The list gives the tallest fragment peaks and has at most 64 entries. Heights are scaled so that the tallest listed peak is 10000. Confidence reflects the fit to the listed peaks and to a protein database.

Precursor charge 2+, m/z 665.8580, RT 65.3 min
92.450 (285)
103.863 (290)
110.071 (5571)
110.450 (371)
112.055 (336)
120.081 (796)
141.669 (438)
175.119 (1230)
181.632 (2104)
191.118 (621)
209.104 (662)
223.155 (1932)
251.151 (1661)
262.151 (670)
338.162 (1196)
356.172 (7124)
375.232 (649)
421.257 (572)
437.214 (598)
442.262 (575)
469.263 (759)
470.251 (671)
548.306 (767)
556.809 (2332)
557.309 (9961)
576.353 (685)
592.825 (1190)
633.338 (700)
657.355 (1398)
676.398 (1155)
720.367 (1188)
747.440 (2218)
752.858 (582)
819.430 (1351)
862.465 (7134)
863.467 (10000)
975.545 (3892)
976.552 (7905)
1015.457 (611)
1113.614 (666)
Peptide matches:
#1 FAHLDATTVLSR [99%]
Mods: none | Elemental formula: C59H95N17O18 | Share of listed intensity explained: 50% | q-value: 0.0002 | Neutral mass: 1329.701 Da | Residues the ladder does not order: F1-A2, T7-V9
Fragment annotation: imm. H 110.071, imm. F 120.081, y1 175.119, a2 191.118, int. AH 209.104, int. HL-CO 223.155, int. HL 251.151, y2 262.151, b3-H2O 338.162, b3 356.172, y3 375.232, int. AHLD 437.214, b4 469.263, y10²⁺ 556.809, precursor-NH3²⁺ 657.355, y6 676.398, y7 747.440, y8 862.465, y9 975.545

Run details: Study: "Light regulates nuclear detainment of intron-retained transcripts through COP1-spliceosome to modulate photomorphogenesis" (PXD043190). The sample was prepared from Arabidopsis thaliana. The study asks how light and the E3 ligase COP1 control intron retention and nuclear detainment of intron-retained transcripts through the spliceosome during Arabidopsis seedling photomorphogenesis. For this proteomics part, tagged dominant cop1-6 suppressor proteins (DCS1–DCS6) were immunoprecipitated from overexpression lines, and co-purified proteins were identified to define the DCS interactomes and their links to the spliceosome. Sample conditions: genotype: DCS2 overexpression (YFP tag); treatment: immunoprecipitation bait DCS2 (YFP tag). Proteins were proteolysed with trypsin. Instrument and fragmentation method: Orbitrap Fusion, HCD.